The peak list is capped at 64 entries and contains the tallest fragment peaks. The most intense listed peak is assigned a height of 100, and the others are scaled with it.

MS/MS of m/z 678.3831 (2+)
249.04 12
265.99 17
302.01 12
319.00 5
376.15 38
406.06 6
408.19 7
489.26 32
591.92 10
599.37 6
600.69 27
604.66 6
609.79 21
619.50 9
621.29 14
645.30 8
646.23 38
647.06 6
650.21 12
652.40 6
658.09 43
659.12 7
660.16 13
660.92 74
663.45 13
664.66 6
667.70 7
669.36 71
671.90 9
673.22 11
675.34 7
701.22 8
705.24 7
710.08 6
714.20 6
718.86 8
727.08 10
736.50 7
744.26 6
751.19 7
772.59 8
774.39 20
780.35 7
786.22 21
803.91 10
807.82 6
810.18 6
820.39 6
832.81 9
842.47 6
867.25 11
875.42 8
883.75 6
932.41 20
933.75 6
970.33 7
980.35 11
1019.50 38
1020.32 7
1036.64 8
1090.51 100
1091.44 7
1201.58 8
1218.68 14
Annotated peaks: 376.15 = y1; 489.26 = y2; 675.34 = y3; 774.39 = y4; 875.42 = y5; 932.41 = y6; 1019.50 = y7; 1090.51 = y8; 1218.68 = y9; 609.79 = y9²⁺; 265.99 = b2; 867.25 = b8; 980.35 = b9; 1201.58 = y9-NH3; 600.69 = y9-H2O²⁺; 249.04 = b2-NH3; 319.00 = b3-H2O; 406.06 = b4-H2O; 669.36 = p-H2O²⁺; 1020.32 = y7+i; 1091.44 = y8+i
Rank 1: HQASGTVWLK(tmt) - very strong, 99%
Modifications: a TMT 6/10/11-plex tag on K10 | Chemical formula: C59[13C]4H99N16[15N]O16 | Precursor mass error: -3.2 ppm | Share of listed intensity explained: 50% | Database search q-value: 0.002 | Protein: Integrin alpha-7 (ITGA7, Q13683) | Taxon: Homo sapiens | Neutral mass: 1354.752 Da

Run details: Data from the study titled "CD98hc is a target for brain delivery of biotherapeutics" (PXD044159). The sample derives from Homo sapiens. The peptides result from digestion with trypsin. Run on Orbitrap Fusion, fragmented with CID. Fragments were measured at unit resolution, so match them within 0.5 m/z.